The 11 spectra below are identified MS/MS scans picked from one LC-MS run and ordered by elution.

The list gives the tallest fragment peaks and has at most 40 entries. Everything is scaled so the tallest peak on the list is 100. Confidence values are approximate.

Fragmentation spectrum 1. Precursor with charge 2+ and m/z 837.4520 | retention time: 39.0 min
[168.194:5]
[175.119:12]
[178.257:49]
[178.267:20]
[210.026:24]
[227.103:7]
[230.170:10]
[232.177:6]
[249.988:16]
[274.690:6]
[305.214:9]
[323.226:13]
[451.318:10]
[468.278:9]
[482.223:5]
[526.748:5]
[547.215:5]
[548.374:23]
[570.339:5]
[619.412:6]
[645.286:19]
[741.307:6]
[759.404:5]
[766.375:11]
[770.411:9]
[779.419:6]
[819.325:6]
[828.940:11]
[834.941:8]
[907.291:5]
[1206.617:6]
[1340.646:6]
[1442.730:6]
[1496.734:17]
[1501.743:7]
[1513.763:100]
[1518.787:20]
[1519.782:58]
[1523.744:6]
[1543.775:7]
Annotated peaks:
ion	m/z
y1 +R	175.119
y3 +C[Carbamidomethyl]F	482.223
y4 +Y	645.286
y6 +K[TMTpro]E	1206.617
b1 +[TMTpro]-Y	468.278
p-NH3²⁺	828.940
intact tag	305.214
Ranking:
* [TMTpro]-YK[TMTpro]EYC[Carbamidomethyl]FR (0.90)
Chemical formula: C65[13C]14H118N14[15N]4O19S; Calculated monoisotopic mass: 1672.8892 Da; Protein's organism: Mus musculus

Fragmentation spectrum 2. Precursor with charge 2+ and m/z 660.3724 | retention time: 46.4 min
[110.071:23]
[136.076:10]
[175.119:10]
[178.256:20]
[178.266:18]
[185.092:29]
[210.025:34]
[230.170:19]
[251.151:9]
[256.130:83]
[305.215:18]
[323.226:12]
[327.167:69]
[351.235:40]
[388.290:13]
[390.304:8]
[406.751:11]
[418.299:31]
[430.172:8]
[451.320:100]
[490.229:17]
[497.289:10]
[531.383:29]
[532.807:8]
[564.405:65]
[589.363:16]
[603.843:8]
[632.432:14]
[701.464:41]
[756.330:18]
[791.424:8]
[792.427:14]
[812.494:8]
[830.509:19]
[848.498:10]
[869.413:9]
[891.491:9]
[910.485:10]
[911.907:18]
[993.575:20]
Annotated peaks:
ion	m/z
y1 +K[TMTpro]	451.320
y2 +L	564.405
y3 +H	701.464
y4 +E	830.509
y5 +Y	993.575
y5²⁺	497.289
y6²⁺ +A	532.807
y8²⁺ +AA	603.843
b2 +[Acetyl]-AA	185.092
b3 +A	256.130
b4 +A	327.167
b5 +Y	490.229
b7 +EH	756.330
b8 +L	869.413
y4-H2O	812.494
y4-H2O²⁺	406.751
internal HL	251.151
internal YEH	430.172
immonium H	110.071
immonium Y	136.076
intact tag	305.215
Ranking:
* [Acetyl]-AAAAYEHLK[TMTpro] (0.99)
Chemical formula: C54[13C]7H95N13[15N]2O17; Calculated monoisotopic mass: 1318.7206 Da; Protein's organism: Mus musculus

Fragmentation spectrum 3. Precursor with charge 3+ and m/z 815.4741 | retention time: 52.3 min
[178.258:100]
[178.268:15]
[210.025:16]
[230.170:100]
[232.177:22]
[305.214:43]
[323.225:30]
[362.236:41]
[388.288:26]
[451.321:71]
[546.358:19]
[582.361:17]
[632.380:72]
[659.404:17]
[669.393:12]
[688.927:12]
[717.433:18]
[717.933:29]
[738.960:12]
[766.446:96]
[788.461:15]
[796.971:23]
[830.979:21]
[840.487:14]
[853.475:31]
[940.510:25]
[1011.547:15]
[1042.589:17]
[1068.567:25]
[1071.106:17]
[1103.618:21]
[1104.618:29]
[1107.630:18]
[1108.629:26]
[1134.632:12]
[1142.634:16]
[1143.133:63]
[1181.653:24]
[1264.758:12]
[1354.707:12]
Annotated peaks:
ion	m/z
y1 +K[TMTpro]	451.321
y2 +M	582.361
y3 +S	669.393
y4 +P	766.446
y5 +S	853.475
y6 +S	940.510
y7 +A	1011.547
y8 +G	1068.567
y9 +L	1181.653
b1 +[TMTpro]-G	362.236
b4 +PSL	659.404
b5²⁺ +K[TMTpro]	546.358
b7²⁺ +GD	632.380
b8²⁺ +L	688.927
b9²⁺ +G	717.433
b12-H2O²⁺	830.979
intact tag	305.214
b9²⁺ isotope	717.933
Ranking:
* [TMTpro]-GPSLK[TMTpro]GDLGASSPSMK[TMTpro] (0.99)
Chemical formula: C88[13C]21H185N21[15N]6O32S; Calculated monoisotopic mass: 2443.3926 Da; Protein's organism: Mus musculus

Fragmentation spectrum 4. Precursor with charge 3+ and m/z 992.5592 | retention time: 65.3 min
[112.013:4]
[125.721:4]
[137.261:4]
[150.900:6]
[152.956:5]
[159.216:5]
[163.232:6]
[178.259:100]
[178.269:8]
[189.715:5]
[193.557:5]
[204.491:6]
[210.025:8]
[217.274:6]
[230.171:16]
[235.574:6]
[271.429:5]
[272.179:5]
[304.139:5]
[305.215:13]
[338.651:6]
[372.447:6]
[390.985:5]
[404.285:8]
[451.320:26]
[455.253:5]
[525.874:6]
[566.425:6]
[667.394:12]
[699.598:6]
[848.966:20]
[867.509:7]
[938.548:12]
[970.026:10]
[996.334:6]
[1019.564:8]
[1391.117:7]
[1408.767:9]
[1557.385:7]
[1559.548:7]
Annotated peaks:
ion	m/z
y1 +K[TMTpro]	451.320
y3 +SE	667.394
y5 +TV	867.509
y6 +A	938.548
b1 +[TMTpro]-V	404.285
b10²⁺	848.966
b12²⁺ +LE	970.026
b13²⁺ +V	1019.564
intact tag	305.215
Ranking:
* [TMTpro]-VEEESITK[TMTpro]GDLEVATVSEK[TMTpro] (0.90)
Chemical formula: C111[13C]21H222N24[15N]6O45; Calculated monoisotopic mass: 2974.6532 Da; Protein's organism: Mus musculus

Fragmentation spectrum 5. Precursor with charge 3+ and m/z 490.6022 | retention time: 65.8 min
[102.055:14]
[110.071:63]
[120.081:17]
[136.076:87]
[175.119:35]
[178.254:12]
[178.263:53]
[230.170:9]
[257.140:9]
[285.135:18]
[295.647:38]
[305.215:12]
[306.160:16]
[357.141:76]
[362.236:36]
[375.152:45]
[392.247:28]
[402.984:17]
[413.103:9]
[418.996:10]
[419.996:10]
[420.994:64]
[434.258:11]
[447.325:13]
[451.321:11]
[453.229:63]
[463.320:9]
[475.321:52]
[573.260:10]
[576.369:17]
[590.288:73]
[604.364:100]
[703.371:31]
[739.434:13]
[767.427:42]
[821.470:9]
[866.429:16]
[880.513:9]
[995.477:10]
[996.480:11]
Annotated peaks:
ion	m/z
y1 +R	175.119
y2 +M	306.160
y3 +F	453.229
y4 +H	590.288
y4²⁺	295.647
y5 +L	703.371
y6 +Y	866.429
y7 +E	995.477
b1 +[TMTpro]-G	362.236
b2 +L	475.321
b3 +E	604.364
b4 +Y	767.427
b5 +L	880.513
y4-NH3	573.260
a2	447.325
a3	576.369
a4	739.434
internal HF-CO	257.140
internal HF	285.135
immonium E	102.055
immonium H	110.071
immonium F	120.081
immonium Y	136.076
intact tag	305.215
y7 isotope	996.480
Ranking:
* [TMTpro]-GLEYLHFMR (0.99)
Chemical formula: C62[13C]7H105N15[15N]2O16S; Calculated monoisotopic mass: 1468.7821 Da

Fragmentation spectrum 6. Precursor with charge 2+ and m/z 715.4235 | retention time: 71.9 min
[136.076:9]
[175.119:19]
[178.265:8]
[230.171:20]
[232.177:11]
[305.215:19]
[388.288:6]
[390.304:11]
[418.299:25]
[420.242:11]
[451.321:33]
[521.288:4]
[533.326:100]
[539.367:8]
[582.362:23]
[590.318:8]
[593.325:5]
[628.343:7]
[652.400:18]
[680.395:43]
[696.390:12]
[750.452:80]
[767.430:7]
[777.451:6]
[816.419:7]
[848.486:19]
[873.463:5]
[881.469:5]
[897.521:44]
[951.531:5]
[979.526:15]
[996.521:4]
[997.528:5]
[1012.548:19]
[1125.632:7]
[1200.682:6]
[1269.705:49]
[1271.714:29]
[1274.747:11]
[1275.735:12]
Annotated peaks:
ion	m/z
y1 +K[TMTpro]	451.321
y2 +M	582.362
y4 +PA	750.452
y5 +F	897.521
y6 +D	1012.548
b1 +[TMTpro]-L	418.299
b2 +D	533.326
b3 +F	680.395
b4 +P	777.451
b5 +A	848.486
b6 +M	979.526
a1	390.304
a3	652.400
a6	951.531
intact tag	305.215
Ranking:
* [TMTpro]-LDFPAMK[TMTpro] (0.99)
Chemical formula: C54[13C]14H110N10[15N]4O16S; Calculated monoisotopic mass: 1428.8296 Da; Protein's organism: Mus musculus

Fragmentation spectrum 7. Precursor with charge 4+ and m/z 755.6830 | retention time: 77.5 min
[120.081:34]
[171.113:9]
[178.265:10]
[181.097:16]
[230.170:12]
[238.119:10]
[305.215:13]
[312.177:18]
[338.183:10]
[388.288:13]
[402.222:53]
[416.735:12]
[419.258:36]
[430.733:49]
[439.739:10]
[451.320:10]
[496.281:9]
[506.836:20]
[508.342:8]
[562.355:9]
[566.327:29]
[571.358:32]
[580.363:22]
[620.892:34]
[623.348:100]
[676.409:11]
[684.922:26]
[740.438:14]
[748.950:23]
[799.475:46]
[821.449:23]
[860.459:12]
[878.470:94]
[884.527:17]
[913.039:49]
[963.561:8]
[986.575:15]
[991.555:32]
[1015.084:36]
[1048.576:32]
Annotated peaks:
ion	m/z
y2 +K[TMTpro]E	580.363
y3²⁺ +K[TMTpro]	506.836
y4²⁺ +E	571.358
y5²⁺ +V	620.892
y6²⁺ +Q	684.922
y7²⁺ +Q	748.950
y8²⁺ +T	799.475
y10²⁺ +GL	884.527
y11²⁺ +G	913.039
y12²⁺ +F	986.575
y13²⁺ +G	1015.084
b1 +[TMTpro]-N	419.258
b2 +F	566.327
b3 +G	623.348
b5 +PT	821.449
b6 +G	878.470
b7 +I	991.555
b8 +G	1048.576
y2-H2O	562.355
y6-NH3²⁺	676.409
y7-NH3²⁺	740.438
b6-H2O	860.459
a7	963.561
internal GI	171.113
immonium F	120.081
intact tag	305.215
Ranking:
* [TMTpro]-NFGPTGIGFGGLTQQVEK[TMTpro]K[TMTpro]E (0.99)
Chemical formula: C118[13C]21H222N28[15N]6O39; Calculated monoisotopic mass: 3018.6960 Da; Protein's organism: Mus musculus

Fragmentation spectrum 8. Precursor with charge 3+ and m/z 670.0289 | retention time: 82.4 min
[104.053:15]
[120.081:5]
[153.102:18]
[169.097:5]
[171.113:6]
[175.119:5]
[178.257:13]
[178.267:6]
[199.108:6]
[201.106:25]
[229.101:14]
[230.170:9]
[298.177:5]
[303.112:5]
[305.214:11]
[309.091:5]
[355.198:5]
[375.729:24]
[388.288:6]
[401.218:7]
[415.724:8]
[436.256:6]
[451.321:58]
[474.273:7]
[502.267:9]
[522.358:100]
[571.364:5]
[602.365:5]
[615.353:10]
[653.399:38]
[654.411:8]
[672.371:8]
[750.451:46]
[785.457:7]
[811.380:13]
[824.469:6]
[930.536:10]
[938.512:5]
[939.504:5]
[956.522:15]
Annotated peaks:
ion	m/z
y1 +R	175.119
y5	602.365
y8 +SQL	930.536
b1 +[TMTpro]-M	436.256
b4 +C[Carbamidomethyl]SQ	811.380
immonium M	104.053
intact tag	305.214
Ranking:
* [TMTpro]-MC[Carbamidomethyl]SQPAVSQLLSNIR (0.90)
Chemical formula: C78[13C]7H147N23[15N]2O26S2; Calculated monoisotopic mass: 2007.0566 Da

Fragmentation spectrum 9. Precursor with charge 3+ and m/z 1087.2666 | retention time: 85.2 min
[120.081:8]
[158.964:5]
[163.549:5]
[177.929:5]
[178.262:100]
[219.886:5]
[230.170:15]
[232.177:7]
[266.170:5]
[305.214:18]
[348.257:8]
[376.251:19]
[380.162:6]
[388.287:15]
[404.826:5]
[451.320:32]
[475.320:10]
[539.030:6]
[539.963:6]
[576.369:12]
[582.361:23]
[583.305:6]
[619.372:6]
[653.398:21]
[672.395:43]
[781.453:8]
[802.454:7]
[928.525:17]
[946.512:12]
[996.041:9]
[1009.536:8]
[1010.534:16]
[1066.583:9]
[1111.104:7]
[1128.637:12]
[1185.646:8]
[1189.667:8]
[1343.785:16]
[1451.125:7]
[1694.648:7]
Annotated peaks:
ion	m/z
y1 +K[TMTpro]	451.320
y2 +M	582.361
y3 +A	653.398
y4 +Q	781.453
y5 +F	928.525
y7 +SL	1128.637
b1 +[TMTpro]-A	376.251
b2 +V	475.320
b3 +T	576.369
b7	1343.785
b7²⁺	672.395
b9²⁺ +PY	802.454
b14²⁺	1066.583
a1	348.257
immonium F	120.081
intact tag	305.214
Ranking:
* [TMTpro]-AVTGYK[TMTpro]DPYTGEQISLFQAMK[TMTpro] (0.99)
Chemical formula: C130[13C]21H238N28[15N]6O42S; Calculated monoisotopic mass: 3258.7780 Da; Protein's organism: Mus musculus

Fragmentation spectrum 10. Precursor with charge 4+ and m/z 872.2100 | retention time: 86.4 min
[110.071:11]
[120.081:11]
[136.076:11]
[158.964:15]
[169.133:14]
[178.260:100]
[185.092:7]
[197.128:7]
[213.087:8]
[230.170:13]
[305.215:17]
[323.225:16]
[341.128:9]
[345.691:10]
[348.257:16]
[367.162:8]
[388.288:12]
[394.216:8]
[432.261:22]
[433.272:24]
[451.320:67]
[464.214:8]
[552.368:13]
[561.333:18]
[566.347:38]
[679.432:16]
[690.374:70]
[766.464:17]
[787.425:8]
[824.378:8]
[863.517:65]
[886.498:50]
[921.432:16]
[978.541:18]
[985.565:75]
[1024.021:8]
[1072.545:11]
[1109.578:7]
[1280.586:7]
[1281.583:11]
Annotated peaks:
ion	m/z
y1 +K[TMTpro]	451.320
y2 +D	566.347
y3 +L	679.432
y4 +S	766.464
y5 +P	863.517
y5²⁺	432.261
y6 +D	978.541
y7 +M	1109.578
b1 +[TMTpro]-Q	433.272
b2 +Q	561.333
b3 +E	690.374
b4 +P	787.425
b5 +V	886.498
b6 +V	985.565
internal PV-CO	169.133
internal PS	185.092
internal PV	197.128
internal DP	213.087
internal PPGD	367.162
internal PPPGD	464.214
intact tag	305.215
Ranking:
* [TMTpro]-QQEPVVPTC[Carbamidomethyl]PPPGDLSAADLMDPSLDK[TMTpro] (0.90)
Chemical formula: C139[13C]14H247N33[15N]4O50S2; Calculated monoisotopic mass: 3484.7715 Da; Protein's organism: Mus musculus

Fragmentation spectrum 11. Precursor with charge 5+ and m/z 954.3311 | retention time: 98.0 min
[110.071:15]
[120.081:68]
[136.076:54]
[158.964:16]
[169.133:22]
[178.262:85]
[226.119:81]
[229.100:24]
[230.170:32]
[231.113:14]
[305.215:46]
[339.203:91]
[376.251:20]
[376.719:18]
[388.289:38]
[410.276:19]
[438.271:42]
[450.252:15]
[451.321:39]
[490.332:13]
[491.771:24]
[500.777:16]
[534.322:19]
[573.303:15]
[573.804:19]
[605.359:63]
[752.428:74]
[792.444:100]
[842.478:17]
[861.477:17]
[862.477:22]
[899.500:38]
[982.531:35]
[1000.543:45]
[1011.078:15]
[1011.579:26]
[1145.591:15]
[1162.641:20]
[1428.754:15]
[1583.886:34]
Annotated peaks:
ion	m/z
y1 +K[TMTpro]	451.321
y8	1583.886
y8²⁺	792.444
y12²⁺	1011.078
b1 +[TMTpro]-A	376.251
b3 +AS	534.322
b4 +A	605.359
b5 +F	752.428
b6 +F	899.500
b7 +T	1000.543
b7-H2O	982.531
b8-H2O	1145.591
internal PQ	226.119
internal PM	229.100
internal PQL	339.203
internal VPQL	438.271
internal GK[TMTpro]	490.332
immonium F	120.081
immonium Y	136.076
intact tag	305.215
y12²⁺ isotope	1011.579
Ranking:
* [TMTpro]-AASAFFTYVSLNQEGK[TMTpro]PMPVPQLVPETEDEK[TMTpro]K[TMTpro] (0.90)
Chemical formula: C192[13C]28H348N42[15N]8O63S; Calculated monoisotopic mass: 4766.5987 Da; Protein's organism: Mus musculus

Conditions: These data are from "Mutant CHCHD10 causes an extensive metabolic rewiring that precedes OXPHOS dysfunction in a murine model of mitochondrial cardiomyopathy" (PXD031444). The specimen is from Mus musculus. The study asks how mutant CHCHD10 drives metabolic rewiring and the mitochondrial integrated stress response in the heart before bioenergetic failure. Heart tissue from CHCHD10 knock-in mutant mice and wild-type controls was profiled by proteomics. Recorded for this sample: material: heart. The proteins underwent trypsin digestion. Spectra from Orbitrap Fusion Lumos, fragmentation method HCD.